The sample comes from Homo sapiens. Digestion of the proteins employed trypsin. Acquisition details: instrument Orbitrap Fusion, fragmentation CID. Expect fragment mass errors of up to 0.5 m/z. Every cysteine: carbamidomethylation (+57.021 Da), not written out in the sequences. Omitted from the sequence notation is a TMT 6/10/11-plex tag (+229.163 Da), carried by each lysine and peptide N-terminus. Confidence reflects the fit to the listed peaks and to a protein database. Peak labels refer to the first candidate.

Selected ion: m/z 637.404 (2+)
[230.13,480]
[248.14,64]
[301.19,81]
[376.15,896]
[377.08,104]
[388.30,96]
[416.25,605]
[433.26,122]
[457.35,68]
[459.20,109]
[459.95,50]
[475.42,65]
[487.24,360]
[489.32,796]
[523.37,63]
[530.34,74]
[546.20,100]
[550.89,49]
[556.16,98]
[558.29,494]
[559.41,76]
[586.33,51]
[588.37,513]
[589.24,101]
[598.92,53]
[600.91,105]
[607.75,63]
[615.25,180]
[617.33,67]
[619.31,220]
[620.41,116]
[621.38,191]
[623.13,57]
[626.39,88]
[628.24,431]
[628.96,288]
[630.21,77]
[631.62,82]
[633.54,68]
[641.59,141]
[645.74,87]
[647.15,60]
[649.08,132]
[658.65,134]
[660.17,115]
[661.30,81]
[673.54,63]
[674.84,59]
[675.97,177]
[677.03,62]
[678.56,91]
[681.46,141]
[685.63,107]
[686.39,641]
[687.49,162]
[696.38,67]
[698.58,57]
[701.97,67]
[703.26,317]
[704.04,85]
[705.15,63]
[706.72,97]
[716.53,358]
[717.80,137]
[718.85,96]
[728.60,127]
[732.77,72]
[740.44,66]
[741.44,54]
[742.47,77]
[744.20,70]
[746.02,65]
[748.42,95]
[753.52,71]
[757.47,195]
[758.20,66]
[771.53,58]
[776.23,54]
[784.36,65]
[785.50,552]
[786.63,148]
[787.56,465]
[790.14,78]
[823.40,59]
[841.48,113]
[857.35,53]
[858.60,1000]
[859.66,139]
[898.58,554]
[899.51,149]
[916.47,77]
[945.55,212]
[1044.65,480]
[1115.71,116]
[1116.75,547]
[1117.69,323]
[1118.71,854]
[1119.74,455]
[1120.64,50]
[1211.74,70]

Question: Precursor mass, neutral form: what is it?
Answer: 1272.793 Da, i.e. (m/z − 1.00728) × 2.

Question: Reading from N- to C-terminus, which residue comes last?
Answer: Lysine (K).

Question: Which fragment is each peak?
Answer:
858.60	y_6
376.15	y_1
489.32	y_2
686.39	b_4
416.25	b_1
898.58	b_6
785.50	b_5
588.37	y_3
558.29	b_3
787.56	y_5
628.24	p-H2O 2+
487.24	b_2
716.53	y_4
757.47	a_5
687.49	b_4 M+1
899.51	b_6 M+1
786.63	b_5 M+1
859.66	y_6 M+1
459.20	a_2
377.08	y_1 M+1
589.24	y_3 M+1
388.30	a_1
559.41	b_3 M+1
530.34	a_3

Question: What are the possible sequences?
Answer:
* WAAQVIK, very strong

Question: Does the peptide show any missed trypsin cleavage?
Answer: The peptide contains none.